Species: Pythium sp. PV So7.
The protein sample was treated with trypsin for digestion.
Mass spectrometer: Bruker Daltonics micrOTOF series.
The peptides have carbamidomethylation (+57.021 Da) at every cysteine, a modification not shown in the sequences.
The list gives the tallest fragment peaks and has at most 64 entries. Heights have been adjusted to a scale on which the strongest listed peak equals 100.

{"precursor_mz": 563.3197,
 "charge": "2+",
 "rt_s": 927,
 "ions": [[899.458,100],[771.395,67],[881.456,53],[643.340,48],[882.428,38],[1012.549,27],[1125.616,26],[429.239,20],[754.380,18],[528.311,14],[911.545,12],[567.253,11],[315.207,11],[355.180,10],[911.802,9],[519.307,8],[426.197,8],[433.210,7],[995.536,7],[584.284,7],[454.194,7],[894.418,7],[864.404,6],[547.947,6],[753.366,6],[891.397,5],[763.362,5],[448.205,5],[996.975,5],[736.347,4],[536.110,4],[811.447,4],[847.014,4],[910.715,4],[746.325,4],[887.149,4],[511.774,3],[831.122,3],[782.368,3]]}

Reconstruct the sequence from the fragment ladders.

Taking the precursor at m/z 563.3197 with its charge of 2+, we get a neutral mass of 1124.625 Da.

y series | from C-terminus | start H2O + H+ (19.018):
y? 315.207: +296.189 = a gap that this step does not resolve
y? 429.239: +114.032 = N
y? 528.311: +99.072 = V
y? 643.340: +115.029 = D
y? 771.395: +128.055 = Q
y? 899.458: +128.063 = Q
y? 1012.549: +113.091 = L/I
Taking the last y ion from MH+ leaves 113.08 = L/I

Together the steps give LLQQDVN(296.189 Da), with each open stretch written as its mass. Mass does not tell L from I, so L stands for either.

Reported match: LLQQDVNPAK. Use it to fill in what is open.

PAK accounts for the 296.189 gap (calc. 296.185).
Total: 1124.619 Da calculated, 1124.625 Da from the precursor.

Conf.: high, 99%
Marked peaks:
- 315.207: y3
- 426.197: internal DVNP
- 429.239: y4
- 528.311: y5
- 643.340: y6
- 754.380: y7-NH3
- 771.395: y7
- 881.456: y8-H2O
- 882.428: y8-NH3
- 899.458: y8
- 1012.549: y9